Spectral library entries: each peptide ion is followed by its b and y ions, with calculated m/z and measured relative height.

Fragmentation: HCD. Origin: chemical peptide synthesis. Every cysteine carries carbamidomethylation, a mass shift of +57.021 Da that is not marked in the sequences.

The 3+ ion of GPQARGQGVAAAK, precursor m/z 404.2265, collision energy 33
    147.113 999 (y1+)
    155.081 457 (b2+)
    218.150 616 (y2+)
    289.187 198 (y3+)
    360.224 235 (y4+)
    464.770 609 (y10++)
    516.314 115 (y6+)
    528.799 693 (y11++)
    695.358 95 (b7+)

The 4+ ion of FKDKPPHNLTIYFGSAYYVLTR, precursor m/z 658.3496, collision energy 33
    175.119 259 (y1+)
    276.167 216 (y2+)
    276.171 216 (b2+)
    326.195 64 (y5++)
    389.251 419 (y3+)
    391.198 92 (b3+)
    407.727 36 (y6++)
    431.243 35 (b11+++)
    488.319 707 (y4+)
    519.293 39 (b4+)
    539.296 58 (b9++)
    589.819 96 (b10++)
    646.362 367 (b11++)
    651.382 999 (y5+)
    727.893 539 (b12++)
    777.404 62 (y13++)
    801.427 105 (b13++)
    814.446 569 (y6+)
    829.938 153 (b14++)
    873.454 113 (b15++)
    885.483 157 (y7+)
    908.973 148 (b16++)
    972.515 92 (y8+)
    990.504 92 (b17++)
    1029.536 127 (y9+)

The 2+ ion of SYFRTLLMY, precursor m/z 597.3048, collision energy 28
    182.081 425 (y1+)
    251.103 42 (b2+)
    313.122 281 (y2+)
    384.706 34 (b6++)
    426.206 13 (y3+)
    441.248 47 (b7++)
    506.768 11 (b8++)
    554.272 34 (b4+)
    640.337 4 (y5+)
    655.320 25 (b5+)
    768.404 227 (b6+)
    796.439 33 (y6+)
    881.488 999 (b7+)
    943.507 189 (y7+)
    1012.528 594 (b8+)

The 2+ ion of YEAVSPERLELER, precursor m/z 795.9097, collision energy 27
    175.119 490 (y1+)
    293.113 173 (b2+)
    364.150 255 (b3+)
    408.240 103 (y6++)
    417.246 224 (y3+)
    463.219 54 (b4+)
    550.251 45 (b5+)
    564.804 35 (y9++)
    614.338 32 (y10++)
    649.857 999 (y11++)
    659.372 48 (y5+)
    815.473 108 (y6+)
    1128.601 31 (y9+)
    1174.574 187 (b10+)
    1287.658 33 (b11+)
    1416.701 375 (b12+)

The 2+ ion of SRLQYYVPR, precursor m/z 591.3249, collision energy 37
    175.119 999 (y1+)
    244.140 136 (b2+)
    272.172 300 (y2+)
    357.224 70 (b3+)
    371.240 82 (y3+)
    485.283 136 (b4+)
    534.303 306 (y4+)
    648.346 319 (b5+)
    697.367 430 (y5+)
    811.410 510 (b6+)
    825.425 274 (y6+)
    910.478 366 (b7+)
    938.509 524 (y7+)
    1007.531 103 (b8+)

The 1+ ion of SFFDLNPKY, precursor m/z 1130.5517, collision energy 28
    235.108 156 (b2+)
    310.176 165 (y2+)
    382.176 90 (b3+)
    407.229 999 (y3+)
    497.203 380 (b4+)
    521.272 422 (y4+)
    610.287 261 (b5+)
    634.356 205 (y5+)
    724.330 264 (b6+)
    749.383 75 (y6+)
    821.383 44 (b7+)
    896.451 98 (y7+)
    949.478 46 (b8+)

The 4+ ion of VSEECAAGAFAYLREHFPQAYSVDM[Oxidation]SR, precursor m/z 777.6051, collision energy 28
    175.119 132 (y1+)
    187.108 545 (b2+)
    316.150 96 (b3+)
    409.186 87 (y3+)
    445.193 199 (b4+)
    524.213 163 (y4+)
    585.266 905 (y10++)
    623.282 156 (y5+)
    658.801 124 (y11++)
    710.314 281 (y6+)
    745.681 142 (b20+++)
    787.708 589 (y20+++)
    811.387 758 (y21+++)
    835.066 799 (y22+++)
    873.377 180 (y7+)
    888.409 999 (y23+++)
    896.410 202 (b16++)
    931.423 778 (y24+++)
    974.438 943 (y25+++)
    1003.448 941 (y26+++)